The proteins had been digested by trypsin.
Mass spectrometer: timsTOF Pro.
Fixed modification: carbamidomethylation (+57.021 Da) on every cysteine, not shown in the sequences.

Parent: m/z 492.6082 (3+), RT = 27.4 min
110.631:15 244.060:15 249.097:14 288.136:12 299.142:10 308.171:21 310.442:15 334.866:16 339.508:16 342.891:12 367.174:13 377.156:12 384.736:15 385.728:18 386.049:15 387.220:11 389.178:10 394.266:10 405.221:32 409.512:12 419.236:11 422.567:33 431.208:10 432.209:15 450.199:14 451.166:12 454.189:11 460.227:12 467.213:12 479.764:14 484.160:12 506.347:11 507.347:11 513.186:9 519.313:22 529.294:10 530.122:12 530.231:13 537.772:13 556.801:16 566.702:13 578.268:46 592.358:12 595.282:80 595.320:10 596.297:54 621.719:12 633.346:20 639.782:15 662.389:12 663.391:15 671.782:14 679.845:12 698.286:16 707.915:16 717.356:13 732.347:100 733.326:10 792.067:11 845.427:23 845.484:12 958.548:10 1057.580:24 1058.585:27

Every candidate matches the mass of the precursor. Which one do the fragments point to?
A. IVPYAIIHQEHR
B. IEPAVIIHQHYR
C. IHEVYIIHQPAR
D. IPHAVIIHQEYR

Candidate D.

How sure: 99%
Ions assigned: y4 at 595.28, y5 at 732.35, y6 at 845.43, y7^2 at 479.76, y8 at 1057.58, y8^2 at 529.29, y10^2 at 633.35, y10^3 at 422.57, b4 at 419.24, y3-17 at 450.20, y4-17 at 578.27, internal HAV at 308.17, y8+i at 1058.59